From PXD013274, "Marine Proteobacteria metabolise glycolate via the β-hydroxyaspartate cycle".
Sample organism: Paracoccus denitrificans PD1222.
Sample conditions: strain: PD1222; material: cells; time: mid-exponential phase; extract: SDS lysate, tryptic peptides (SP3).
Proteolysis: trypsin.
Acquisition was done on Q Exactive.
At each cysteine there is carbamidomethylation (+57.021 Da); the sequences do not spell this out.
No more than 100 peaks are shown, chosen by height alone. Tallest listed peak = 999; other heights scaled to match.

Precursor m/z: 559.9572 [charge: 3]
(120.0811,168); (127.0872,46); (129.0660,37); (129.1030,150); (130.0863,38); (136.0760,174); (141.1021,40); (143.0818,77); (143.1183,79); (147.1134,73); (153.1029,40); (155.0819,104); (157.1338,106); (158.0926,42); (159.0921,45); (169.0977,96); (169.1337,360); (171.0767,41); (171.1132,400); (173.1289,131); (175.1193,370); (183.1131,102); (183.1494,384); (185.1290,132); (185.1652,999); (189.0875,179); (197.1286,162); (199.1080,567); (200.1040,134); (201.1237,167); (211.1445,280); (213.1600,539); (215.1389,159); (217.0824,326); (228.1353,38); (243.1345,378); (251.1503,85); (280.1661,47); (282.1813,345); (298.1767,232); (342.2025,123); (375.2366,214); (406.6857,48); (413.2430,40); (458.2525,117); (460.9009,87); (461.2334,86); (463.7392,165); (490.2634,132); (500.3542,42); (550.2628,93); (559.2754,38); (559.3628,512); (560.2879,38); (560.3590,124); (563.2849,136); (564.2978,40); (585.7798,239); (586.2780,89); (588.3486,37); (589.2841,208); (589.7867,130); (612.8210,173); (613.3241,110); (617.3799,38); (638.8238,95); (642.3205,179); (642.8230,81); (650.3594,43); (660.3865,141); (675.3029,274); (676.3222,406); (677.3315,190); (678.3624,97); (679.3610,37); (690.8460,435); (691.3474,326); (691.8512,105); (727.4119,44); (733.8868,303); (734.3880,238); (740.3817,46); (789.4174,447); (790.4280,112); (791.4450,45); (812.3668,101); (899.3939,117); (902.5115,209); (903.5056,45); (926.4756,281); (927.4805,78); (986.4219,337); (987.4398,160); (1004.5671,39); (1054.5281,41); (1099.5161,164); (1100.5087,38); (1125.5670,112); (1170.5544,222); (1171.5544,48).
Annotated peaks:
mz,ion
199.1080,b2
690.8460,y12++
171.1132,a2
175.1193,y1
282.1813,internal PLA
986.4219,y8
691.3474,y12++ 13C
675.3029,y5
585.7798,y10++
298.1767,b3
1170.5544,y10
642.3205,y11++
1099.5161,y9
899.3939,y7
458.2525,y3
691.8512,y12++ 13C2
812.3668,y6
550.2628,y9++
586.2780,y10++ 13C
460.9009,y12+++
461.2334,y12+++ 13C
642.8230,y11++ 13C
406.6857,y6++
1171.5544,y10 13C
280.1661,b3-H2O
740.3817,y13++
159.0921,immonium W
158.0926,y1-NH3
Proposed peptides:
#1 TPVPLALSSHGCPWR: 99%
Modified residues: only the fixed ones | Formula: C75H116N22O20S | Precursor error: +2.4 ppm | Backbone bonds with an ion: 11 of 14 | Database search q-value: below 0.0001 | From protein: Transcriptional regulator, LysR family (Pden_3396, A1B7H3) | Position in protein: 184-198 | Species: Paracoccus denitrificans | Observed mass: 1676.850 Da | Residues the ladder does not order: T1-P2, G11-C12, P13-W14